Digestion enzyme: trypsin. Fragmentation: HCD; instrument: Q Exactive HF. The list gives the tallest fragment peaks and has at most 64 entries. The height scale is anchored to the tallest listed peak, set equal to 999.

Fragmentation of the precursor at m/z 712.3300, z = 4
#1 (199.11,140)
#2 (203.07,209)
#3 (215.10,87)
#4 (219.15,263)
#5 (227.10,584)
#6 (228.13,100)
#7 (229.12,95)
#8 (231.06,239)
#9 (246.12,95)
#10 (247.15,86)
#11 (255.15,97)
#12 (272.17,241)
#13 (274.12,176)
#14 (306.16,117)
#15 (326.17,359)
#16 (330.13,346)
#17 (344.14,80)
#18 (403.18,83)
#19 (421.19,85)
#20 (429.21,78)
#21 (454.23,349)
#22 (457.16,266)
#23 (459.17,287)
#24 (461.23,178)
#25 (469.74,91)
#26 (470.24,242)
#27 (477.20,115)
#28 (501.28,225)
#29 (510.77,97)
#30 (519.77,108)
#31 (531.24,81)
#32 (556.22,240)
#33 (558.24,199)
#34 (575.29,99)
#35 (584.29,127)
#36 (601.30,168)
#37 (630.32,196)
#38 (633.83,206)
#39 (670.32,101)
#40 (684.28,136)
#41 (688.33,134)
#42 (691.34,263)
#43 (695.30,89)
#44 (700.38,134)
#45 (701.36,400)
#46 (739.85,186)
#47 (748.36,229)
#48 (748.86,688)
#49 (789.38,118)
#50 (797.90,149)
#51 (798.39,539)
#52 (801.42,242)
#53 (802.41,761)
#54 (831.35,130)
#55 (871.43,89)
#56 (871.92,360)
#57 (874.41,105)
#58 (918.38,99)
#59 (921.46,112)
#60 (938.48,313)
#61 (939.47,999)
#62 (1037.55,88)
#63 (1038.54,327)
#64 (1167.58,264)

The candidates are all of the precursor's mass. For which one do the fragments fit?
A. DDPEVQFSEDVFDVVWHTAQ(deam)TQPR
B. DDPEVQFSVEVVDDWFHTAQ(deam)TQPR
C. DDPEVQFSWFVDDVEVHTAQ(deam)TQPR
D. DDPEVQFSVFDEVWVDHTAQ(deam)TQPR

Answer: C (DDPEVQFSWFVDDVEVHTAQ(deam)TQPR). The counts of b and y ions that match are 13 for A, 13 for B, 23 for C and 14 for D.

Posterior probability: 95%
Fragment annotation:
ion	m/z
internal PE-CO	199.11
a2	203.07
internal VD	215.10
internal FV-CO	219.15
internal PE	227.10
internal VQ	228.13
internal EV	229.12
b2	231.06
internal SW-CO	246.12
internal FV	247.15
y2-NH3	255.15
y2	272.17
internal SW	274.12
internal PEV	326.17
internal VDD	330.13
internal DVE	344.14
internal FSW-H2O	403.18
internal FSW	421.19
internal PEVQ	454.23
b4	457.16
internal DDVE	459.17
y12(3+)	461.23
y8(2+)	470.24
internal FVDD	477.20
y4	501.28
y9-H2O(2+)	510.77
y9(2+)	519.77
b5	556.22
y10-H2O(2+)	575.29
y10(2+)	584.29
internal PEVQF	601.30
y5	630.32
y11(2+)	633.83
b6	684.28
internal PEVQFS	688.33
y12(2+)	691.34
y6	701.36
y13-H2O(2+)	739.85
y13(2+)	748.86
y14-H2O(2+)	789.38
y14(2+)	798.39
y7	802.41
b7	831.35
y15(2+)	871.92
b8	918.38
y8-H2O	921.46
y8	939.47
y9	1038.54
y10	1167.58